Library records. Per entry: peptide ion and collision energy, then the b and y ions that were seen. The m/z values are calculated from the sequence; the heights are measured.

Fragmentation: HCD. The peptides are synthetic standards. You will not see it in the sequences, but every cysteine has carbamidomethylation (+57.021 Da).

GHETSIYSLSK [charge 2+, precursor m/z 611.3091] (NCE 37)
(147.113,169) <y1>
(195.088,1000) <b2>
(234.145,397) <y2>
(324.130,252) <b3>
(347.229,110) <y3>
(399.224,3) <y7++>
(425.178,53) <b4>
(434.261,163) <y4>
(438.198,11) <b8++>
(512.210,69) <b5>
(582.798,18) <y10++>
(597.324,137) <y5>
(625.294,96) <b6>
(710.408,28) <y6>
(788.357,38) <b7>
(797.440,44) <y7>
(875.389,25) <b8>
(898.488,71) <y8>
(1027.531,76) <y9>

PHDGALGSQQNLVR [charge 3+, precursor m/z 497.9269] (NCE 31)
(175.119,398) <y1>
(235.119,207) <b2>
(274.187,313) <y2>
(296.148,54) <b6++>
(315.190,27) <y5++>
(324.659,110) <b7++>
(350.146,127) <b3>
(368.175,102) <b8++>
(379.219,55) <y6++>
(387.271,281) <y3>
(407.167,72) <b4>
(422.735,23) <y7++>
(432.204,86) <b9++>
(478.204,708) <b5>
(496.233,72) <b10++>
(501.314,804) <y4>
(553.255,63) <b11++>
(591.289,390) <b6>
(609.797,50) <b12++>
(629.373,1000) <y5>
(648.310,503) <b7>
(697.860,33) <y13++>
(735.342,167) <b8>
(757.432,250) <y6>
(844.464,72) <y7>
(863.401,109) <b9>
(901.485,130) <y8>
(991.459,26) <b10>

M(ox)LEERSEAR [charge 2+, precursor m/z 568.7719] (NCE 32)
(175.119,232) <y1>
(246.156,1000) <y2>
(261.127,84) <b2>
(309.670,199) <y5++>
(374.191,399) <y6++>
(375.199,75) <y3>
(462.231,85) <y4>
(891.388,307) <b7>

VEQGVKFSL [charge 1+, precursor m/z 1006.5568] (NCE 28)
(229.118,46) <b2>
(357.177,116) <b3>
(366.202,22) <y3>
(414.198,488) <b4>
(494.297,872) <y4>
(513.267,657) <b5>
(593.366,98) <y5>
(641.362,192) <b6>
(650.387,201) <y6>
(778.446,193) <y7>
(788.430,1000) <b7>
(875.462,399) <b8>
(907.488,51) <y8>

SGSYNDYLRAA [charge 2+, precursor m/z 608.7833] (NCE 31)
(145.061,173) <b2>
(161.092,45) <y2>
(232.093,184) <b3>
(317.193,283) <y3>
(395.156,15) <b4>
(411.709,9) <y7++>
(430.277,294) <y4>
(493.241,18) <y8++>
(509.199,16) <b5>
(528.741,19) <b9++>
(593.341,499) <y5>
(624.226,25) <b6>
(708.367,580) <y6>
(822.410,1000) <y7>
(985.474,347) <y8>
(1056.474,25) <b9>
(1072.506,137) <y9>
(1129.527,35) <y10>

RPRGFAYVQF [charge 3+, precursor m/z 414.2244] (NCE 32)
(166.086,583) <y1>
(205.635,10) <b3++>
(234.146,9) <b4++>
(294.145,10) <y2>
(307.680,23) <b5++>
(343.198,264) <b6++>
(424.730,1000) <b7++>
(474.264,339) <b8++>
(538.293,157) <b9++>
(685.389,66) <b6>
(848.453,188) <b7>
(947.521,42) <b8>

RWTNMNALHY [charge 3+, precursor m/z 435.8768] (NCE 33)
(182.081,535) <y1>
(319.140,786) <y2>
(343.188,103) <b2>
(432.224,137) <y3>
(437.703,58) <b7++>
(444.235,174) <b3>
(503.261,123) <y4>
(558.278,1000) <b4>
(617.304,160) <y5>
(689.319,145) <b5>

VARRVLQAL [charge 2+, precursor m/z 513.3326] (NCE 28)
(132.102,721) <y1>
(203.139,935) <y2>
(331.198,225) <y3>
(348.237,317) <b6++>
(412.267,968) <b7++>
(447.785,1000) <b8++>
(463.798,374) <y8++>
(483.315,161) <b4>
(699.451,378) <y6>

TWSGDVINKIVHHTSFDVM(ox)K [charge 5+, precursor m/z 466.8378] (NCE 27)
(147.113,224) <y1>
(197.112,150) <y3++>
(288.134,1000) <b2>
(294.148,632) <y2>
(393.217,467) <y3>
(490.729,184) <y8++>
(508.244,348) <y4>
(524.605,371) <y13+++>
(547.215,310) <b5>
(562.299,655) <y14+++>
(595.322,206) <y15+++>
(608.793,134) <y10++>
(633.665,197) <y16+++>
(652.672,327) <y17+++>
(655.312,215) <y5>
(665.335,225) <y11++>
(681.682,134) <y18+++>
(729.382,115) <y12++>
(786.404,222) <y13++>

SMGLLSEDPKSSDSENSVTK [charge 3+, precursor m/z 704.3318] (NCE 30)
(147.113,219) <y1>
(219.080,385) <b2>
(248.160,239) <y2>
(276.101,817) <b3>
(347.229,59) <y3>
(389.185,181) <b4>
(434.261,51) <y4>
(502.269,66) <b5>
(548.304,52) <y5>
(591.286,85) <y11++>
(616.795,40) <b12++>
(639.812,1000) <y12++>
(677.346,88) <y6>
(697.326,57) <y13++>
(761.847,100) <y14++>
(764.378,126) <y7>
(805.363,636) <y15++>
(861.905,711) <y16++>
(879.405,98) <y8>
(918.447,148) <y17++>
(946.958,864) <y18++>
(966.437,87) <y9>
(1053.469,161) <y10>
(1181.564,49) <y11>
(1278.617,264) <y12>

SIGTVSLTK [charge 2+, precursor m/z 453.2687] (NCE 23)
(147.113,52) <y1>
(201.123,388) <b2>
(248.160,9) <y2>
(258.145,15) <b3>
(359.193,8) <b4>
(409.753,15) <y8++>
(448.277,23) <y4>
(547.345,33) <y5>
(648.393,23) <y6>
(705.414,1000) <y7>